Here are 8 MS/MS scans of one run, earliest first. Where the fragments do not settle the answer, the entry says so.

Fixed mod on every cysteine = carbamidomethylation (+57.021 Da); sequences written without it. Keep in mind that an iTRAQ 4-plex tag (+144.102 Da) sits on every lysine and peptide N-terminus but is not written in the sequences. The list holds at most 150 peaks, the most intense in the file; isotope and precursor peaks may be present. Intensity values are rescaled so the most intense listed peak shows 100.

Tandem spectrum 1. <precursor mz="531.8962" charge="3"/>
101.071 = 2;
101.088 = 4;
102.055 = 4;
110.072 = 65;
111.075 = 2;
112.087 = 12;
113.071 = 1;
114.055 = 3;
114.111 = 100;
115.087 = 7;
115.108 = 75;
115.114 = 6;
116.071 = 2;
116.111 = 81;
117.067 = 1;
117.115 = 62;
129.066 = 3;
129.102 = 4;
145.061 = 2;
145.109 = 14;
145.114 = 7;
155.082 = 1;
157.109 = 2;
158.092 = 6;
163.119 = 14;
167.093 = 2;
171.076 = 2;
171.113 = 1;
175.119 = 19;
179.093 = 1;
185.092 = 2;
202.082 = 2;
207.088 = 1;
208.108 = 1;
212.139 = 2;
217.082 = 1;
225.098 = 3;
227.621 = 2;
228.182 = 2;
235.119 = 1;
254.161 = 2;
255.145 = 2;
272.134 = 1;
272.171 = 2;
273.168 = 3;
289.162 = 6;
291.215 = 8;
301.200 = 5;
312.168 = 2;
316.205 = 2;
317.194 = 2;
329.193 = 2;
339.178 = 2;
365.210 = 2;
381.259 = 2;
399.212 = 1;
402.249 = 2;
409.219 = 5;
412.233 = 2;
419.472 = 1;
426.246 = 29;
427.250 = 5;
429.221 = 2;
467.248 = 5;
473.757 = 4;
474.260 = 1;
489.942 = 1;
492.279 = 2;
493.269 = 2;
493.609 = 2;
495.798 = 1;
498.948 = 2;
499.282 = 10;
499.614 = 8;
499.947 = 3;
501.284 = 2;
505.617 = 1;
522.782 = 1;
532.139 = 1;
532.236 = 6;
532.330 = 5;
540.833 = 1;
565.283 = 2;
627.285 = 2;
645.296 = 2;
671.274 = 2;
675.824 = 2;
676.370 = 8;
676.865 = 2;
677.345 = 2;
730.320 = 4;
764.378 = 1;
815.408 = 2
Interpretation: QS(ph)STDSSGGHPGPR - tentative; or QSS(ph)TDSSGGHPGPR - doubtful; or QSSTDS(ph)SGGHPGPR - doubtful; or QSST(ph)DSSGGHPGPR - doubtful
Ion assignments for the leading candidate: {"175.119": "y_1", "272.171": "y_2", "329.193": "y_3", "426.246": "y_4", "677.345": "y_7", "339.178": "y_7^2", "764.378": "y_8", "273.168": "b_1", "157.109": "y_1-H2O", "158.092": "y_1-NH3", "254.161": "y_2-H2O", "255.145": "y_2-NH3", "312.168": "y_3-NH3", "409.219": "y_4-NH3", "429.221": "b_3-H3PO4", "645.296": "b_5-H3PO4", "117.067": "int SG-CO", "145.061": "int SG", "155.082": "int PG", "202.082": "int SGG", "217.082": "int TD", "235.119": "int HP", "101.071": "immonium Q", "110.072": "immonium H", "112.087": "immonium R-NH3", "145.109": "tag ion", "114.111": "tag reporter", "115.108": "tag reporter", "115.114": "tag reporter", "116.111": "tag reporter", "117.115": "tag reporter", "111.075": "immonium H+i", "427.250": "y_4+i"}

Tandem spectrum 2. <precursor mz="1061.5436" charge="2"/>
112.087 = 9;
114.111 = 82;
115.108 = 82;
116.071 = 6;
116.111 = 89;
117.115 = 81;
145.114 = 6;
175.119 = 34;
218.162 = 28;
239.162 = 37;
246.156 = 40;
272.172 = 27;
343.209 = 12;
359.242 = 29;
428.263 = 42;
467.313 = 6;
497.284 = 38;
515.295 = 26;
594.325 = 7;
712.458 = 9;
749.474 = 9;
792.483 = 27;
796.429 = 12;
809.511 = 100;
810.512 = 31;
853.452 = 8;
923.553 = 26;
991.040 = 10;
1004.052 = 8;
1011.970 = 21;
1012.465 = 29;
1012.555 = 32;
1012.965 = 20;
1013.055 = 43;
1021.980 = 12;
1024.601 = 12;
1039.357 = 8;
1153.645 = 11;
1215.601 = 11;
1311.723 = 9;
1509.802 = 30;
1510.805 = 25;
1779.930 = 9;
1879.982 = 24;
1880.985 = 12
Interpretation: TLS(ph)SPTGTETNPPKAPR - leaning; or TLSS(ph)PTGTETNPPKAPR - doubtful
Ion assignments for the leading candidate: {"175.119": "y_1", "272.172": "y_2", "343.209": "y_3", "712.458": "y_5", "809.511": "y_6", "923.553": "y_7", "1024.601": "y_8", "1153.645": "y_9", "1311.723": "y_11", "1509.802": "y_13", "246.156": "b_1", "359.242": "b_2", "792.483": "y_6-NH3", "428.263": "b_3-H3PO4", "515.295": "b_4-H3PO4", "1215.601": "b_11-H3PO4", "218.162": "a_1", "1012.555": "parent-H3PO4^2", "467.313": "int PPK", "112.087": "immonium R-NH3", "114.111": "tag reporter", "115.108": "tag reporter", "116.111": "tag reporter", "117.115": "tag reporter", "810.512": "y_6+i", "1013.055": "parent-H3PO4^2+i", "1510.805": "y_13+i"}

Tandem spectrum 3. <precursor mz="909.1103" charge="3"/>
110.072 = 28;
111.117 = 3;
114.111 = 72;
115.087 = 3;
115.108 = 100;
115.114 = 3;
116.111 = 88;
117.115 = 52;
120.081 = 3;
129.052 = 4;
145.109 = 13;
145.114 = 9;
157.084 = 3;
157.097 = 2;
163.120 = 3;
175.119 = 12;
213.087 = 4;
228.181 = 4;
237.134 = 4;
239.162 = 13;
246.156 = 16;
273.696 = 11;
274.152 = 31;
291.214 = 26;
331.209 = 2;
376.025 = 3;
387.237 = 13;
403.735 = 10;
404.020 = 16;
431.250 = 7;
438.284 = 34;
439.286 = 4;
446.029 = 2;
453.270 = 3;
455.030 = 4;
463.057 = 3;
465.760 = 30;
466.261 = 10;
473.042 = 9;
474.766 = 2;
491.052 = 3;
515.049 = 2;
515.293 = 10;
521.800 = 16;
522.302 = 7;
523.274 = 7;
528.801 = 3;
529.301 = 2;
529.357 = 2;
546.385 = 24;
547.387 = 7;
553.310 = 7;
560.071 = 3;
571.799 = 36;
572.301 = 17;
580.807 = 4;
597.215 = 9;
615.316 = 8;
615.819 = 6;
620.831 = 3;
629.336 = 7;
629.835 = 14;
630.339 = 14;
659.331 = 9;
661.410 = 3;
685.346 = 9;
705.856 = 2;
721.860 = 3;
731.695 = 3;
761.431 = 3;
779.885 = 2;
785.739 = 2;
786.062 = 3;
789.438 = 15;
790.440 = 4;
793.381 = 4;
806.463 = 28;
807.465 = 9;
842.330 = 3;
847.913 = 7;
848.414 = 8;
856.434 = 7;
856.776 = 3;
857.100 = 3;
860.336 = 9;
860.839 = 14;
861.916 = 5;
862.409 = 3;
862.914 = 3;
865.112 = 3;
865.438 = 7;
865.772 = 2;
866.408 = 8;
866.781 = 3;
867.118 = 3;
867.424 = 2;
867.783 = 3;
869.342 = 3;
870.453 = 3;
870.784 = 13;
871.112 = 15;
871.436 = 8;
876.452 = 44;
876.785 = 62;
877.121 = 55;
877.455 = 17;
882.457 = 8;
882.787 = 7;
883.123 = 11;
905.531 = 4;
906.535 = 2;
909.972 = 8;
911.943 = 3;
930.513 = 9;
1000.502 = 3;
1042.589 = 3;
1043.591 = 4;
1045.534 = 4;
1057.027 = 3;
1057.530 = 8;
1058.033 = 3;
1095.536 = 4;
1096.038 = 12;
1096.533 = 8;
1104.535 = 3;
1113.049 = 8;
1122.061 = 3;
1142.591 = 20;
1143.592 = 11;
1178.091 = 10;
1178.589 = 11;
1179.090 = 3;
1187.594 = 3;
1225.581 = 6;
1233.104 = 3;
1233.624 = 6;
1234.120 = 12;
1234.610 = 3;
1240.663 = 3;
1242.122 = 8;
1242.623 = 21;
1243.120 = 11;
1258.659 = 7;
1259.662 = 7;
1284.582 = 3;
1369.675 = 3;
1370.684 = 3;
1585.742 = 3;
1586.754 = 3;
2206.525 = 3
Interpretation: EIQNGTLRES(ph)DSEHVPRDFK - fairly confident; or EIQNGT(ph)LRESDSEHVPRDFK - doubtful
Mods: phosphorylation on S10
Bond coverage: 12 of 19
Residues whose order the peaks leave open: G5-R8, E9-D11, S12-E13, P16-R17
Ion assignments for the leading candidate: {"291.214": "y_1", "438.284": "y_2", "553.310": "y_3", "806.463": "y_5", "403.735": "y_5^2", "905.531": "y_6", "453.270": "y_6^2", "1042.589": "y_7", "521.800": "y_7^2", "1258.659": "y_9", "629.835": "y_9^2", "274.152": "b_1", "387.237": "b_2", "515.293": "b_3", "629.336": "b_4", "528.801": "b_8^2", "789.438": "y_5-NH3", "1240.663": "y_9-H2O", "620.831": "y_9-H2O^2", "721.860": "y_11-H3PO4^2", "1057.027": "y_17-H3PO4^2", "1369.675": "b_11-H3PO4", "685.346": "b_11-H3PO4^2", "793.381": "b_13-H3PO4^2", "861.916": "b_14-H3PO4^2", "1095.536": "b_18-H3PO4^2", "246.156": "a_1", "876.452": "parent-H3PO4^3", "237.134": "int HV", "110.072": "immonium H", "120.081": "immonium F", "145.109": "tag ion", "114.111": "tag reporter", "115.108": "tag reporter", "115.114": "tag reporter", "116.111": "tag reporter", "117.115": "tag reporter", "439.286": "y_2+i", "522.302": "y_7^2+i", "529.301": "b_8^2+i", "630.339": "y_9^2+i", "790.440": "y_5-NH3+i", "807.465": "y_5+i", "876.785": "parent-H3PO4^3+i", "877.121": "parent-H3PO4^3+2i", "877.455": "parent-H3PO4^3+3i", "906.535": "y_6+i", "1043.591": "y_7+i", "1259.662": "y_9+i", "1370.684": "b_11-H3PO4+i"}

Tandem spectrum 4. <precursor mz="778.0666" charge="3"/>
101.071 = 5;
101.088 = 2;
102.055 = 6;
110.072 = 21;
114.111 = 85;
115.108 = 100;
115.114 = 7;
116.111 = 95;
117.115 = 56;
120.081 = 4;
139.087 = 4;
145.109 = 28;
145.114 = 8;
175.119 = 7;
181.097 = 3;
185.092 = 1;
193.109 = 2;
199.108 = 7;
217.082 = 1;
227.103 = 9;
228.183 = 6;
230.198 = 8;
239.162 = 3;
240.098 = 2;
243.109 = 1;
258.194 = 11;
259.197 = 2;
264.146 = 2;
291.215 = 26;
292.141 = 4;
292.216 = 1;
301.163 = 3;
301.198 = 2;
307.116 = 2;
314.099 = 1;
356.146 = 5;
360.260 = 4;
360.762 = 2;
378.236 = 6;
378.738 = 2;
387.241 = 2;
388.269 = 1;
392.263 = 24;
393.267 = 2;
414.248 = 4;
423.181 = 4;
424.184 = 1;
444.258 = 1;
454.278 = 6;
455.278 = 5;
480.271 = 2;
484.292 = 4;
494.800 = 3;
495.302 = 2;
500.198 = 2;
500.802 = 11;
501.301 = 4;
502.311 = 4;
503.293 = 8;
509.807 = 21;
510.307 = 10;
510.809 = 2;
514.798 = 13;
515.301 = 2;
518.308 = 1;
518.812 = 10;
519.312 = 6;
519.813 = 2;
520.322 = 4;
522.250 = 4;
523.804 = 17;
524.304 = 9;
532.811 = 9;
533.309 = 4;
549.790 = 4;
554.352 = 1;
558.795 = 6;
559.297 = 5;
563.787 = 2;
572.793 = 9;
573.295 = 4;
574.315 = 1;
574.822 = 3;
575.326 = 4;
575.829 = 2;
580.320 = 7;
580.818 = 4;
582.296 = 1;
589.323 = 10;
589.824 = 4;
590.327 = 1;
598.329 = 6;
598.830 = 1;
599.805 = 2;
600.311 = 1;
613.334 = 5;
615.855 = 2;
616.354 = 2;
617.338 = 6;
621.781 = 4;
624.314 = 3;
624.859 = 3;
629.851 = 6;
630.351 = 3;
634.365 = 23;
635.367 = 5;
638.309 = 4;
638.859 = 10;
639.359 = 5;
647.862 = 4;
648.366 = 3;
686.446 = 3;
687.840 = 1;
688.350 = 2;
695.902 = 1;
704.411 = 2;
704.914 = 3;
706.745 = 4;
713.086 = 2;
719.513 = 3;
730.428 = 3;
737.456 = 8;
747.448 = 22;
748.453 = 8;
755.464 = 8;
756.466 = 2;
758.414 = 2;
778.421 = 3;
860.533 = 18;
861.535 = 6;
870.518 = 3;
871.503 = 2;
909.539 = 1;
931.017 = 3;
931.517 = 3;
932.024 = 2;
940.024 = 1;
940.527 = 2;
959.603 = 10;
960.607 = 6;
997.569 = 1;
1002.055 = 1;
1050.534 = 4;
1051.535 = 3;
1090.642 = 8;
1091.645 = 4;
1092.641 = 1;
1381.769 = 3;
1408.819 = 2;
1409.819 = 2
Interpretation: ISS(ph)KS(ph)PGHMVILNQTK - leaning; or IS(ph)SKS(ph)PGHMVILNQTK - doubtful
Ion assignments for the leading candidate: {"291.215": "y_1", "392.263": "y_2", "520.322": "y_3", "634.365": "y_4", "747.448": "y_5", "860.533": "y_6", "959.603": "y_7", "1090.642": "y_8", "1381.769": "y_11", "258.194": "b_1", "621.781": "b_8^2", "502.311": "y_3-H2O", "503.293": "y_3-NH3", "616.354": "y_4-H2O", "617.338": "y_4-NH3", "730.428": "y_5-NH3", "414.248": "b_3-H3PO4", "686.446": "b_4-H3PO4", "572.793": "b_8-H3PO4^2", "638.309": "b_9-H3PO4^2", "687.840": "b_10-H3PO4^2", "230.198": "a_1", "292.141": "int PGH", "423.181": "int PGHM", "522.250": "int PGHMV", "101.071": "immonium Q", "110.072": "immonium H", "145.109": "tag ion", "114.111": "tag reporter", "115.108": "tag reporter", "115.114": "tag reporter", "116.111": "tag reporter", "117.115": "tag reporter", "259.197": "b_1+i", "292.216": "y_1+i", "393.267": "y_2+i", "424.184": "int PGHM+i", "573.295": "b_8-H3PO4^2+i", "635.367": "y_4+i", "748.453": "y_5+i", "861.535": "y_6+i", "960.607": "y_7+i", "1091.645": "y_8+i", "1092.641": "y_8+2i"}

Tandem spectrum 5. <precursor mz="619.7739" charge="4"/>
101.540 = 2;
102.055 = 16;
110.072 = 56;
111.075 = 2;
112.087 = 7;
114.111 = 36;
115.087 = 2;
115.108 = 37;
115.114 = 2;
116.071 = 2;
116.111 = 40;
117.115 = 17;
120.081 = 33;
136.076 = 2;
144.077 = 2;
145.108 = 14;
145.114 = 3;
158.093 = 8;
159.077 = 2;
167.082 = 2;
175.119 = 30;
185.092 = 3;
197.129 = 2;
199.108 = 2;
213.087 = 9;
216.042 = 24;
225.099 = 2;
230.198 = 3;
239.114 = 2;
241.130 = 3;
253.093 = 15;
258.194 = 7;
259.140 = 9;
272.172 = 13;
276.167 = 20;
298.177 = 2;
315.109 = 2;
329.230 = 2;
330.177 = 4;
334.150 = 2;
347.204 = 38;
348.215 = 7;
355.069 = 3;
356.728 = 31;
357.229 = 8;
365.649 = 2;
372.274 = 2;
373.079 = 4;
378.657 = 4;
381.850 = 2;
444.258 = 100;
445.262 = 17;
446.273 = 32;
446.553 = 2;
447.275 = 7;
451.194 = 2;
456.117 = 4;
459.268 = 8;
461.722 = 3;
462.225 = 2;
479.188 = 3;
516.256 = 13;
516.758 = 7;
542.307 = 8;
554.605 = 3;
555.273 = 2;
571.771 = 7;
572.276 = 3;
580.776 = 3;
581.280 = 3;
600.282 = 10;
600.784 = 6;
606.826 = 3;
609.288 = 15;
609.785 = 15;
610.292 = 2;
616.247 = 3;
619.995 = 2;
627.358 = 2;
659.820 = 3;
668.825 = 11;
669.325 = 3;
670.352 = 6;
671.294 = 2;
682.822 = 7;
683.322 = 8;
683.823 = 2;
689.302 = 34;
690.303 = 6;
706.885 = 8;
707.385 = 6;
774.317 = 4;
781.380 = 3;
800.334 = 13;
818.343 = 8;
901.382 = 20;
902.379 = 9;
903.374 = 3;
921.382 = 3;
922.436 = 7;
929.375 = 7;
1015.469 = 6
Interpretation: IADPEHDHTGFLT(ph)EY(ph)VATR - confident
Mods: phosphorylation on T13 and phosphorylation on Y15
Bond coverage: 14 of 18
Residues whose order the peaks leave open: P4-E5, H6-D7, H8-T9, L12-T13
Ion assignments: {"175.119": "y_1", "276.167": "y_2", "347.204": "y_3", "446.273": "y_4", "689.302": "y_5", "818.343": "y_6", "258.194": "b_1", "329.230": "b_2", "444.258": "b_3", "670.352": "b_5", "922.436": "b_7", "461.722": "b_7^2", "580.776": "b_9^2", "609.288": "b_10^2", "682.822": "b_11^2", "158.093": "y_1-NH3", "259.140": "y_2-NH3", "330.177": "y_3-NH3", "671.294": "y_5-H2O", "800.334": "y_6-H2O", "901.382": "y_7-H3PO4", "451.194": "y_7-H3PO4^2", "609.785": "y_10-H3PO4^2", "571.771": "b_9-H2O^2", "600.282": "b_10-H2O^2", "230.198": "a_1", "159.077": "int TG", "185.092": "int DP-CO", "213.087": "int DP", "225.099": "int HD-CO", "239.114": "int HT", "253.093": "int HD", "355.069": "int EY(ph)-H2O", "373.079": "int EY(ph)", "479.188": "int DPEH", "616.247": "int PEHDH", "102.055": "immonium E", "110.072": "immonium H", "112.087": "immonium R-NH3", "120.081": "immonium F", "136.076": "immonium Y", "216.042": "immonium Y(ph)", "145.108": "tag ion", "114.111": "tag reporter", "115.108": "tag reporter", "115.114": "tag reporter", "116.111": "tag reporter", "117.115": "tag reporter", "111.075": "immonium H+i", "445.262": "b_3+i", "447.275": "y_4+i", "462.225": "b_7^2+i", "572.276": "b_9-H2O^2+i", "581.280": "b_9^2+i", "600.784": "b_10-H2O^2+i", "610.292": "y_10-H3PO4^2+i", "683.322": "b_11^2+i", "683.823": "b_11^2+2i", "690.303": "y_5+i", "902.379": "y_7-H3PO4+i"}

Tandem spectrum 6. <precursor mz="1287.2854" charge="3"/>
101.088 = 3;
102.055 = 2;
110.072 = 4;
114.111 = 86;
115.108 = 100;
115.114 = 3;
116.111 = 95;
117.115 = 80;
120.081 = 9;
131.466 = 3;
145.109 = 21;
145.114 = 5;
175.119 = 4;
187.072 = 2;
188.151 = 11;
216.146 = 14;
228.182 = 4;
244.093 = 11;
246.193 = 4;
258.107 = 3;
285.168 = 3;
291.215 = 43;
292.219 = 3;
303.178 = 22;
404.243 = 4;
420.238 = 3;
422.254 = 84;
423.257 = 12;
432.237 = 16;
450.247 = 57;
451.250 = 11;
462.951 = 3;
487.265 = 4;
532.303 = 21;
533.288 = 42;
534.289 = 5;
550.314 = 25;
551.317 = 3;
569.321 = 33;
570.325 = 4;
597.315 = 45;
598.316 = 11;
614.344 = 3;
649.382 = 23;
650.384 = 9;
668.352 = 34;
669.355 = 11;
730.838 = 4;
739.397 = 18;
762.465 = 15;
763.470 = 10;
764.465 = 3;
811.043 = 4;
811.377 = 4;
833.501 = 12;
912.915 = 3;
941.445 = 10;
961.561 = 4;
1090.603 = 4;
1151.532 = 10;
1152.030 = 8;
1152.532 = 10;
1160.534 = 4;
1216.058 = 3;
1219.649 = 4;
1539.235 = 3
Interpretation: ASFFAASDENHRPLSAAS(ph)NSDQLEEQALVQMK - doubtful; or ASFFAASDENHRPLSAASNS(ph)DQLEEQALVQMK - doubtful; or ASFFAASDENHRPLS(ph)AASNSDQLEEQALVQMK - doubtful
Ion assignments for the leading candidate: {"291.215": "y_1", "422.254": "y_2", "550.314": "y_3", "649.382": "y_4", "762.465": "y_5", "833.501": "y_6", "961.561": "y_7", "1090.603": "y_8", "1219.649": "y_9", "216.146": "b_1", "303.178": "b_2", "450.247": "b_3", "597.315": "b_4", "668.352": "b_5", "941.445": "b_8", "404.243": "y_2-H2O", "532.303": "y_3-H2O", "533.288": "y_3-NH3", "285.168": "b_2-H2O", "432.237": "b_3-H2O", "730.838": "b_12-NH3^2", "1151.532": "b_21-H3PO4^2", "188.151": "a_1", "569.321": "a_4", "244.093": "int EN", "258.107": "int EQ", "102.055": "immonium E", "110.072": "immonium H", "120.081": "immonium F", "145.109": "tag ion", "114.111": "tag reporter", "115.108": "tag reporter", "115.114": "tag reporter", "116.111": "tag reporter", "117.115": "tag reporter", "292.219": "y_1+i", "423.257": "y_2+i", "451.250": "b_3+i", "534.289": "y_3-NH3+i", "551.317": "y_3+i", "570.325": "a_4+i", "598.316": "b_4+i", "650.384": "y_4+i", "669.355": "b_5+i", "763.470": "y_5+i", "1152.030": "b_21-H3PO4^2+i", "1152.532": "b_21-H3PO4^2+2i"}

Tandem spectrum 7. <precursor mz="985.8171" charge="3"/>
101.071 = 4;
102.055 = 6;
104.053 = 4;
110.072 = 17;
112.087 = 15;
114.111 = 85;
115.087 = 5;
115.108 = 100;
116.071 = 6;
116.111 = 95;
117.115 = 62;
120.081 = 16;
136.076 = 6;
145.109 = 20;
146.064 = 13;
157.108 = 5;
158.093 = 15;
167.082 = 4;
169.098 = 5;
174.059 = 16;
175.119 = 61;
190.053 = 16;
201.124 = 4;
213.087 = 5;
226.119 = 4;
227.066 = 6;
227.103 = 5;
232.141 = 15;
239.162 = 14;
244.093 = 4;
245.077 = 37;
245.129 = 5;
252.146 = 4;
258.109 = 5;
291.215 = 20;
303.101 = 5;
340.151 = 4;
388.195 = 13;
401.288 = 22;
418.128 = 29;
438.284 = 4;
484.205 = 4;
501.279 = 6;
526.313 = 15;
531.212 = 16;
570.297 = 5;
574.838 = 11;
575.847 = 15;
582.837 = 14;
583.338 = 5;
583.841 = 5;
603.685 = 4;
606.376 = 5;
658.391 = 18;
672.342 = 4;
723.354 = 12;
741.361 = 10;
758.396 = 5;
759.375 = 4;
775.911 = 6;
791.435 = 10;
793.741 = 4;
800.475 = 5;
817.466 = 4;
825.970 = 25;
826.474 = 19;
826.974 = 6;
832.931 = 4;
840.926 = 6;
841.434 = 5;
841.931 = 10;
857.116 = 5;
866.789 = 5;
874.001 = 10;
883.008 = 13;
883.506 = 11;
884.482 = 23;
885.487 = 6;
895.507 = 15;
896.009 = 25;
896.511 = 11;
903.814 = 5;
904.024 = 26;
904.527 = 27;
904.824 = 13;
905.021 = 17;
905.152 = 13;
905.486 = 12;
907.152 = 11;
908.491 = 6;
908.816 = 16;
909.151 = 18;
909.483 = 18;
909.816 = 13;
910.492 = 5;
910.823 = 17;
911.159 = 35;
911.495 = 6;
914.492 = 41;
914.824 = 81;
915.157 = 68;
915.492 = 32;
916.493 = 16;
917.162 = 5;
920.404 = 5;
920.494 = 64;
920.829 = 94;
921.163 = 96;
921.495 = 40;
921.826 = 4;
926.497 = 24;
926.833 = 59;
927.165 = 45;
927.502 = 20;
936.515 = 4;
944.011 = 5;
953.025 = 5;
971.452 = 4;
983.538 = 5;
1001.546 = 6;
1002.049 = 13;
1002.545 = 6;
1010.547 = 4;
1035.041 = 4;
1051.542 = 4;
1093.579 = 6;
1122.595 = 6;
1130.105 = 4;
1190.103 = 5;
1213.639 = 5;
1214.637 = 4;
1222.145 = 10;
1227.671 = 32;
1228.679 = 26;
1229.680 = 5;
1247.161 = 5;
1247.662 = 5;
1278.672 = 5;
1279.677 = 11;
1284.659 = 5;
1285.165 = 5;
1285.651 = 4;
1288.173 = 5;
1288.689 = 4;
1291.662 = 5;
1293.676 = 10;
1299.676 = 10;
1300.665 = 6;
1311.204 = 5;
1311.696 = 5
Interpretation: SSS(ph)LGNS(ph)PDRGPLRPFVPEQELLR - tentative; or SS(ph)SLGNS(ph)PDRGPLRPFVPEQELLR - tentative
Ion assignments for the leading candidate: {"175.119": "y_1", "401.288": "y_3", "658.391": "y_5", "884.482": "y_7", "983.538": "y_8", "1227.671": "y_10", "825.970": "y_14^2", "904.024": "y_15^2", "232.141": "b_1", "157.108": "y_1-H2O", "158.093": "y_1-NH3", "817.466": "y_14-NH3^2", "895.507": "y_15-NH3^2", "953.025": "y_16-NH3^2", "1001.546": "y_17-NH3^2", "1130.105": "y_20-H3PO4^2", "388.195": "b_3-H3PO4", "501.279": "b_4-H3PO4", "672.342": "b_6-H3PO4", "484.205": "int PEQE", "101.071": "immonium Q", "102.055": "immonium E", "112.087": "immonium R-NH3", "120.081": "immonium F", "145.109": "tag ion", "114.111": "tag reporter", "115.108": "tag reporter", "116.111": "tag reporter", "117.115": "tag reporter", "826.474": "y_14^2+i", "826.974": "y_14^2+2i", "885.487": "y_7+i", "896.009": "y_15-NH3^2+i", "896.511": "y_15-NH3^2+2i", "904.527": "y_15^2+i", "905.021": "y_15^2+2i", "1002.049": "y_17-NH3^2+i", "1002.545": "y_17-NH3^2+2i", "1228.679": "y_10+i", "1229.680": "y_10+2i"}

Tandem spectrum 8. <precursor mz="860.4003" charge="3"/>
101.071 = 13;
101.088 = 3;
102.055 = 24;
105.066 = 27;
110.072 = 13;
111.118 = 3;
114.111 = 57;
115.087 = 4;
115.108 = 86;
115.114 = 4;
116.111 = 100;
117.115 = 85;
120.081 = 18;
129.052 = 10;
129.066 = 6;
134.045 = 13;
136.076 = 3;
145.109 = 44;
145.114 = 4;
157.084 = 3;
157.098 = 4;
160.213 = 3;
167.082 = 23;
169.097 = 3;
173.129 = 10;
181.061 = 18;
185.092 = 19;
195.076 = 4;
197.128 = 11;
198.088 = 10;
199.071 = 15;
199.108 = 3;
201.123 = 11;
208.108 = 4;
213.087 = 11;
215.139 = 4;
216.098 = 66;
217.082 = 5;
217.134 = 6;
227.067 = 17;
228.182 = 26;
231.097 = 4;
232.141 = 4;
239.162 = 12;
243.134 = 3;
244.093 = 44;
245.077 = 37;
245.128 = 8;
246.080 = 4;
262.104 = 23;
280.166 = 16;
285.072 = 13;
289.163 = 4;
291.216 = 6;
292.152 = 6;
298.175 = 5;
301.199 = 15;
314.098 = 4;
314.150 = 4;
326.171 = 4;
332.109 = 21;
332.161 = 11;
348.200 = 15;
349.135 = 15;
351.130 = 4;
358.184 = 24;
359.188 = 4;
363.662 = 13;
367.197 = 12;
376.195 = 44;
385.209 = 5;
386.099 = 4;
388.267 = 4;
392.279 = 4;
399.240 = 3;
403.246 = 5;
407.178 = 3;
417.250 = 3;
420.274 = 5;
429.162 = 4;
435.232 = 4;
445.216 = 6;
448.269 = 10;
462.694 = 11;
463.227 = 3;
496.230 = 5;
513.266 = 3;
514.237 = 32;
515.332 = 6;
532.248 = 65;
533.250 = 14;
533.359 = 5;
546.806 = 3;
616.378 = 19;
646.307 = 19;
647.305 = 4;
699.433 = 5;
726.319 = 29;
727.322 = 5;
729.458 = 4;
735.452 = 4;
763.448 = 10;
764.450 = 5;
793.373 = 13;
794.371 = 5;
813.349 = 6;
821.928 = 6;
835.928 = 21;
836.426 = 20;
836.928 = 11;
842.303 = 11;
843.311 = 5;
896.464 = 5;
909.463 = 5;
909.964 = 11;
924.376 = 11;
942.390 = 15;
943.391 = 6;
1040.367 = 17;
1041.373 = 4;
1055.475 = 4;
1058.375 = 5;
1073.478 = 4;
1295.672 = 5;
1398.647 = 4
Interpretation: SGSSS(ph)PDSEITELKFPSISQD - fairly confident
Mods: phosphorylation on S5
Bond coverage: 11 of 20
Residues whose order the peaks leave open: S5-D7, S8-E9, I10-K14, P16-I18
Ion assignments: {"134.045": "y_1", "262.104": "y_2", "349.135": "y_3", "646.307": "y_6", "793.373": "y_7", "232.141": "b_1", "289.163": "b_2", "376.195": "b_3", "463.227": "b_4", "842.303": "b_7", "1058.375": "b_9", "244.093": "y_2-H2O", "245.077": "y_2-NH3", "332.109": "y_3-NH3", "358.184": "b_3-H2O", "445.216": "b_4-H2O", "532.248": "b_5-H3PO4", "1040.367": "b_9-H2O", "1073.478": "b_10-H3PO4", "348.200": "a_3", "435.232": "a_4", "280.166": "int PSI-H2O", "298.175": "int PSI", "314.150": "int FPS-H2O", "332.161": "int FPS", "385.209": "int PSIS", "429.162": "int PDSE", "513.266": "int PSISQ", "515.332": "int ELK", "533.359": "int LKF", "616.378": "int TELK", "101.071": "immonium Q", "102.055": "immonium E", "120.081": "immonium F", "145.109": "tag ion", "114.111": "tag reporter", "115.108": "tag reporter", "115.114": "tag reporter", "116.111": "tag reporter", "117.115": "tag reporter", "246.080": "y_2-NH3+i", "359.188": "b_3-H2O+i", "533.250": "b_5-H3PO4+i", "647.305": "y_6+i", "794.371": "y_7+i", "843.311": "b_7+i", "1041.373": "b_9-H2O+i"}

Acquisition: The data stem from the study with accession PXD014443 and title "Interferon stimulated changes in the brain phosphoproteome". Origin (species): Mus musculus. The protein sample was treated with trypsin for digestion. Instrument = Q Exactive.